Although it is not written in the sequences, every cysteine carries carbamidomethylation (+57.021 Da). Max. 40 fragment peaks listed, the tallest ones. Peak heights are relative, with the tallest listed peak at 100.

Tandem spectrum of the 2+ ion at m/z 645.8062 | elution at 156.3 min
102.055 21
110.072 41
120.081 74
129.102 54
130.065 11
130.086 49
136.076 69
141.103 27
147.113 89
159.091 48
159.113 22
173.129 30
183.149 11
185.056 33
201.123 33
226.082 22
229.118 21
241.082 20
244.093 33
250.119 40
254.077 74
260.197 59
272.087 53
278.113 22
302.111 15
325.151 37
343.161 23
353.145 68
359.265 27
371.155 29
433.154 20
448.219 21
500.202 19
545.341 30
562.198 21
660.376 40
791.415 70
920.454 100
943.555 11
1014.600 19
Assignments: y1+ +K (147.113), y2+ +L (260.197), y3+ +V (359.265), y4+ +W (545.341), y5+ +D (660.376), y6+ +M (791.415), y7+ +E (920.454), b4+ (500.202), y1-H2O+ (129.102), y1-NH3+ (130.086), int NVE-H2O (325.151), int NVE (343.161), int MDW (433.154), int EMDW (562.198), imm E (102.055), imm W (159.091)
Rank 1: (+43.01)-NNVEMDWVLK (high)
Modifications: carbamylation on the N-terminus; Calculated monoisotopic mass: 1289.6074 Da; Precursor mass error: -7.4 ppm; Backbone bonds with an ion: 7 of 9; Measured neutral mass: 1289.598 Da; Residues whose order the peaks leave open: N1-V3

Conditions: Sample source (organism): Homo sapiens. Acquired with HCD fragmentation.